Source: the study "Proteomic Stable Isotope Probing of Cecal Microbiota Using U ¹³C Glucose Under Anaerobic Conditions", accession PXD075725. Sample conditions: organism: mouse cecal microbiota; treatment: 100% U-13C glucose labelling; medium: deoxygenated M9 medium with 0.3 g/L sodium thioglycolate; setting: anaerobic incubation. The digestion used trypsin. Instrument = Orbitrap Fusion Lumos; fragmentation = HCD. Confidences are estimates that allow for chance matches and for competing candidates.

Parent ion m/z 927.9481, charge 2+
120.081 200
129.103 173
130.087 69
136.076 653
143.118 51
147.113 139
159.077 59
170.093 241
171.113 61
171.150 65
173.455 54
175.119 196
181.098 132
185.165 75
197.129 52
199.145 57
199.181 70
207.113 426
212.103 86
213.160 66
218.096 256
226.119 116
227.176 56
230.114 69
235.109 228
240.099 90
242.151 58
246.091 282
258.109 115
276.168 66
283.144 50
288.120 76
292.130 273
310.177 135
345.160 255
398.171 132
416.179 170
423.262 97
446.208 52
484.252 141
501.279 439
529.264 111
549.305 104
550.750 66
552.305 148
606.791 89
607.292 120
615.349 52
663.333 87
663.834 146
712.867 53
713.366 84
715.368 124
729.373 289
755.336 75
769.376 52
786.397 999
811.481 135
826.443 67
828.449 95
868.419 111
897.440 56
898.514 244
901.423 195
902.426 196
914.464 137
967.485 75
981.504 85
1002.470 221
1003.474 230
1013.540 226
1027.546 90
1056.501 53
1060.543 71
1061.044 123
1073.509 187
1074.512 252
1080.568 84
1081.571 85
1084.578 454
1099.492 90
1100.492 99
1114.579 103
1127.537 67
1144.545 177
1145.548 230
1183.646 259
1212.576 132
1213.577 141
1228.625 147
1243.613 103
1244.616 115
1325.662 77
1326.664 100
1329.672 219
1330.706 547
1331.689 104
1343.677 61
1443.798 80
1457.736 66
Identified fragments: 120.081 Imm-F; 129.103 y(1)-H2O; 130.087 y(1)-NH3; 136.076 Imm-Y; 147.113 y(1); 207.113 a(2); 235.109 b(2); 310.177 y(2); 398.171 b(3); 423.262 y(3); 552.305 y(4); 715.368 y(5); 729.373 y(12)++; 769.376 y(6)-NH3; 897.440 y(7)-NH3; 914.464 y(7); 1027.546 y(8); 1114.579 y(9); 1228.625 y(10); 1329.672 y(11); 1457.736 y(12)
Best hit: SFYQTNSLQAYELYK, probability 99%
Modifications: none
Explained intensity: 24%
Bond coverage: 12 of 14
Residues the ladder does not order: S1-F2, Q9-A10